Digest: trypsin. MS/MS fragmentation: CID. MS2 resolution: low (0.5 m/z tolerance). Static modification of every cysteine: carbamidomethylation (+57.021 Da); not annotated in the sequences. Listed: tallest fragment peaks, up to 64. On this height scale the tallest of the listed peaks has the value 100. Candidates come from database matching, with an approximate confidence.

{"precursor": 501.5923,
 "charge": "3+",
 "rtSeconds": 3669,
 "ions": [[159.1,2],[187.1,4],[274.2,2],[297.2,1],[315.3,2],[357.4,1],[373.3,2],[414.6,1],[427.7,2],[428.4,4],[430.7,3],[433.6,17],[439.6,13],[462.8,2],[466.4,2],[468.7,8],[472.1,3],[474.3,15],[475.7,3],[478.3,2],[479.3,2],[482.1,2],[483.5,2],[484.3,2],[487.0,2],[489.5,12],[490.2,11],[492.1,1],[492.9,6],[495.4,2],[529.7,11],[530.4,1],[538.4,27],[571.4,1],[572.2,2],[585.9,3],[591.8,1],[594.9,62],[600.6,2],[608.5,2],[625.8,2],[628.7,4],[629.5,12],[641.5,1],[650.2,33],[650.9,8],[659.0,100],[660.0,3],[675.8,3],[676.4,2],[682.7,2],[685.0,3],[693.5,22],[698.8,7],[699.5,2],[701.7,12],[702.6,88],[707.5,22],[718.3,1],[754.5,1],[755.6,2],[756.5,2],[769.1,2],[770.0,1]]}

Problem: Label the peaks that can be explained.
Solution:
159.1  a2
187.1  b2
428.4  b4
430.7  y6++
474.3  y7++
529.7  y8-H2O++ or y8-NH3++
538.4  y8++ or b5-H2O
594.9  y9++
659.0  y10++
693.5  y11-H2O++
702.6  y11++

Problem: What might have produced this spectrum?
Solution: VSQIQSDHLFYR[+10.0083]
Posterior probability: 99%

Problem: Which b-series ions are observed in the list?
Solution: b2 and b4.

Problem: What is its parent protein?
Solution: Phosphoribosylamine--glycine ligase (purD, P65895), residues 393 to 404.

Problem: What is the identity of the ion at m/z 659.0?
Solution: m/z 659.0 = y10++; the last 10 residues (QIQSDHLFYR), charge 2+.